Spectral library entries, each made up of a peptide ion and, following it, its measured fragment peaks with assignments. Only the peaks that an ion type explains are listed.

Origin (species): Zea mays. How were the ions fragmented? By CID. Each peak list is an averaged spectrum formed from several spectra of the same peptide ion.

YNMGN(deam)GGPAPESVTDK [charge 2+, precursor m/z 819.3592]
278.108 = 35.6 b2 | 363.181 = 21.0 y3
409.147 = 16.2 b3 | 462.248 = 9.4 y4
466.167 = 14.5 b4 | 549.279 = 20.3 y5
581.193 = 18.0 b5 | 615.276 = 13.5 y13 2+
621.189 = 8.9 b6-NH3 | 638.214 = 13.5 b6
678.210 = 16.7 b7-NH3 | 678.320 = 10.0 y6
680.796 = 52.0 y14 2+ | 695.236 = 17.5 b7
737.817 = 15.4 y15 2+ | 757.362 = 6.2 y7-H2O
775.372 = 100.0 y7 | 810.345 = 28.5 precursor-H2O 2+
810.840 = 42.6 precursor-NH3 2+ | 835.328 = 7.4 a9
845.313 = 7.9 b9-H2O | 846.298 = 17.3 b9-NH3
846.409 = 8.1 y8 | 863.322 = 31.8 b9
943.459 = 48.2 y9 | 1000.480 = 32.6 y10
1057.502 = 29.1 y11 | 1172.527 = 25.0 y12
1229.548 = 39.0 y13 | 1360.589 = 13.5 y14
Probability correct: 0.99

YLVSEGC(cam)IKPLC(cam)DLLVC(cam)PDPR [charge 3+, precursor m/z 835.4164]
249.154 = 29.6 a2 | 272.166 = 49.9 y2
277.149 = 45.6 b2 | 376.216 = 28.2 b3
463.249 = 12.4 b4 | 484.244 = 34.0 y4
592.289 = 21.8 b5 | 644.273 = 83.2 y5
649.313 = 9.7 b6 | 727.850 = 16.3 y12 2+
743.341 = 100.0 y6 | 768.354 = 19.8 b13 2+
791.896 = 15.6 y13 2+ | 824.895 = 34.0 b14 2+
856.422 = 41.4 y7 | 881.438 = 28.8 b15 2+
922.422 = 17.7 b8 | 928.451 = 11.0 y15 2+
930.971 = 19.4 b16 2+ | 956.963 = 40.6 y16 2+
969.504 = 10.3 y8 | 1010.982 = 9.9 b17 2+
1021.482 = 17.3 y17 2+ | 1050.514 = 10.2 b9
1064.998 = 72.0 y18 2+ | 1084.532 = 9.1 y9
1114.532 = 61.4 y19 2+
Probability correct: 0.99